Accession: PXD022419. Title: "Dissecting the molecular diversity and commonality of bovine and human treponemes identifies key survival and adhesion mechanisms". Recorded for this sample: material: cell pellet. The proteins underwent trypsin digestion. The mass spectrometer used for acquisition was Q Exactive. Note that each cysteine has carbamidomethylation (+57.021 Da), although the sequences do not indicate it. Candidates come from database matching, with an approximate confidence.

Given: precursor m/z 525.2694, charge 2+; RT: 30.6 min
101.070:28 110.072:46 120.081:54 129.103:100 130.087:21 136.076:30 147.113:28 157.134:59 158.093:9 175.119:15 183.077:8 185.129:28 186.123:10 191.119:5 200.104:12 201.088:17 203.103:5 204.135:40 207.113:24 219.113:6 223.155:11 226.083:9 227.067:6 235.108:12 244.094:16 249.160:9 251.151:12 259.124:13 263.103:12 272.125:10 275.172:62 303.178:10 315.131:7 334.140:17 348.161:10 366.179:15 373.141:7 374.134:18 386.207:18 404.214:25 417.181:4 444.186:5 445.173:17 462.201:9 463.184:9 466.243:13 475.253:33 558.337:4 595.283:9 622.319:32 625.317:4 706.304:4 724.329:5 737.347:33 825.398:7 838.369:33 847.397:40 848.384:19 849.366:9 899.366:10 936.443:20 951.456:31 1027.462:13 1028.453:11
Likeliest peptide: LAQDFAEAGK
Match probability: 99%
Mods: none; Formula: C46H72N12O16; Mass error: +5.1 ppm; Matched intensity: 65%; Backbone bonds with an ion: 9 of 9; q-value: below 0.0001; Precursor neutral mass: 1048.524 Da; Stretches of unproven order: none
Peak annotations: [(101.070, "imm Q"), (120.081, "imm F"), (129.103, "y(1)-H2O"), (130.087, "y(1)-NH3"), (147.113, "y(1)"), (157.134, "a(2)"), (183.077, "internal AE-H2O"), (185.129, "b(2)"), (186.123, "y(2)-H2O"), (191.119, "internal FA-CO"), (200.104, "internal AQ"), (201.088, "internal AE"), (204.135, "y(2)"), (219.113, "internal FA"), (235.108, "internal DF-CO"), (244.094, "internal QD"), (263.103, "internal DF"), (272.125, "internal AEA"), (275.172, "y(3)"), (315.131, "internal AQD"), (334.140, "internal DFA"), (386.207, "y(4)-H2O"), (404.214, "y(4)"), (462.201, "internal AQDF"), (463.184, "internal DFAE"), (475.253, "y(5)"), (622.319, "y(6)"), (737.347, "y(7)"), (847.397, "y(8)-H2O"), (848.384, "y(8)-NH3"), (936.443, "y(9)")]
Probable co-eluting peptide: MKDLHINEEYAGR/3 at m/z 525.93, with y(1) 175.119, y(3) 303.178, y(4) 466.243, y(5) 595.283, b(5) 625.317, y(6) 724.329, y(7) 838.369, y(8) 951.456